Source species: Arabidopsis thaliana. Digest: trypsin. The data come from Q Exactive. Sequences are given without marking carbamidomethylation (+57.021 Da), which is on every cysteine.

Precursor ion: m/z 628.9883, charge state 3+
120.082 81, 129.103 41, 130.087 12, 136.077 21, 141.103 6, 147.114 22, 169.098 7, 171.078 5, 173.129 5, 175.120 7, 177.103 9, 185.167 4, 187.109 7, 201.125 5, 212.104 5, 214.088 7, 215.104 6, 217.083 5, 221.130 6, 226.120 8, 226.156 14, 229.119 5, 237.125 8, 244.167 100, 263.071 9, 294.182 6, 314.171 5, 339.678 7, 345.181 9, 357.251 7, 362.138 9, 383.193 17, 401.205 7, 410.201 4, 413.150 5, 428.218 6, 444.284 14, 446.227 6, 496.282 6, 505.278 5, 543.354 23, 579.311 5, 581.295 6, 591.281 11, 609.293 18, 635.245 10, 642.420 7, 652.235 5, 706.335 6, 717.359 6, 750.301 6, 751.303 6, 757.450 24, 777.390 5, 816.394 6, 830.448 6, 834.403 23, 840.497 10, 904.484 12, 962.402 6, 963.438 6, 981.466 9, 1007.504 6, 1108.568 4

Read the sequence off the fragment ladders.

Precursor neutral mass is 1883.943 Da (m/z 628.9883, charge state 3+).

Here is the y series, read from the C-terminus and starting from water plus a proton (19.018):
y1 147.114: +128.096 = K
y2 244.167: +97.053 = P
y3 357.251: +113.084 = L/I
y4 444.284: +87.033 = S
y5 543.354: +99.070 = V
y6 642.420: +99.066 = V
y7 757.450: +115.030 = D
y8 904.484: +147.034 = M(+15.99)
y10 1108.568: +204.084 = a gap (could be F + G, in either order)
End of the y ladder to MH+: 776.38 = an open gap

b series, N-terminal residue first, counted from a proton (1.007):
b2 217.083: +216.076 = a gap (could be D + T, or E + S, in either order)
b3 345.181: +128.098 = K
b4 446.227: +101.046 = T
b5 609.293: +163.066 = Y
b6 706.335: +97.042 = P
b7 777.390: +71.055 = A
b8 834.403: +57.013 = G
b9 981.466: +147.063 = F

Result: [216.076]KTYPAGFM(ox)DVVSLPK, incomplete where a mass is shown. Each L may be isoleucine.

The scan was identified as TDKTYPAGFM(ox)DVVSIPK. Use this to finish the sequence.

- TD: calculated 216.075, observed 216.076
The peptide's calculated mass is 1883.934 Da.

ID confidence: firm
Marked peaks: y2 244.17 | immonium F 120.08 | y1-H2O 129.10 | y7 757.45 | b8 834.40 | y5 543.35 | y1 147.11 | immonium Y 136.08 | b5 609.29 | y2-H2O 226.16 | y4 444.28 | y8 904.48 | y1-NH3 130.09 | b5-H2O 591.28 | internal M(ox)D 263.07 | b9 981.47 | b3 345.18 | internal M(ox)DV 362.14 | internal PAG 226.12 | y3 357.25 | internal PA 169.10 | internal VS 187.11 | y6 642.42 | internal DVVS 401.21 | b8-H2O 816.39 | b4 446.23 | internal PA-CO 141.10 | b4-H2O 428.22 | b6 706.34 | a5 581.30 | b4-NH3^2+ 215.10 | internal SI 201.13 | b7 777.39 | b2 217.08 | internal SI-CO 173.13 | internal DVV 314.17 | y10 1108.57